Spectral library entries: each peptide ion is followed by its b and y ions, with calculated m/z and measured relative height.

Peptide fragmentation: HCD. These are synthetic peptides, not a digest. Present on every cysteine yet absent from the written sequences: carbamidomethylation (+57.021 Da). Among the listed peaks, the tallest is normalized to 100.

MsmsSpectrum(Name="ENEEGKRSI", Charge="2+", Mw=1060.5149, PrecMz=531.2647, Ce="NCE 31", data=[(132.102, 4, "y1"), (219.134, 7, "y2"), (244.093, 32, "b2"), (345.201, 13, "y6 2+"), (373.135, 17, "b3"), (375.235, 44, "y3"), (409.722, 18, "y7 2+"), (422.201, 8, "b7 2+"), (465.717, 64, "b8 2+"), (466.743, 50, "y8 2+"), (503.330, 14, "y4"), (560.352, 100, "y5"), (689.394, 77, "y6"), (818.437, 69, "y7"), (930.428, 8, "b8"), (932.480, 7, "y8")])

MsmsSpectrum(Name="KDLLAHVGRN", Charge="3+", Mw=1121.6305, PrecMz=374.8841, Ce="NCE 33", data=[(133.061, 6, "y1"), (244.129, 9, "b2"), (289.162, 2, "y2"), (291.659, 66, "y5 2+"), (327.178, 34, "y6 2+"), (339.700, 5, "b6 2+"), (346.183, 77, "y3"), (357.213, 6, "b3"), (383.720, 26, "y7 2+"), (440.262, 13, "y8 2+"), (445.252, 100, "y4"), (470.297, 4, "b4"), (497.775, 27, "y9 2+"), (541.334, 12, "b5"), (582.311, 45, "y5"), (653.348, 48, "y6"), (678.393, 4, "b6"), (766.432, 15, "y7")])

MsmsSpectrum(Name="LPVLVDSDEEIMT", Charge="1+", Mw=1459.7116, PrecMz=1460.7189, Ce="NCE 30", data=[(211.144, 21, "b2"), (310.213, 100, "b3"), (423.297, 47, "b4"), (522.365, 36, "b5"), (637.392, 32, "b6"), (839.451, 28, "b8"), (968.494, 25, "b9"), (1097.536, 72, "b10"), (1210.620, 18, "b11")])

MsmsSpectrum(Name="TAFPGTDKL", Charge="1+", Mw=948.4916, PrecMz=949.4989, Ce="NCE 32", data=[(173.092, 8, "b2"), (260.197, 10, "y2"), (320.160, 4, "b3"), (375.224, 6, "y3"), (476.271, 6, "y4"), (533.293, 6, "y5"), (630.346, 100, "y6"), (777.414, 23, "y7")])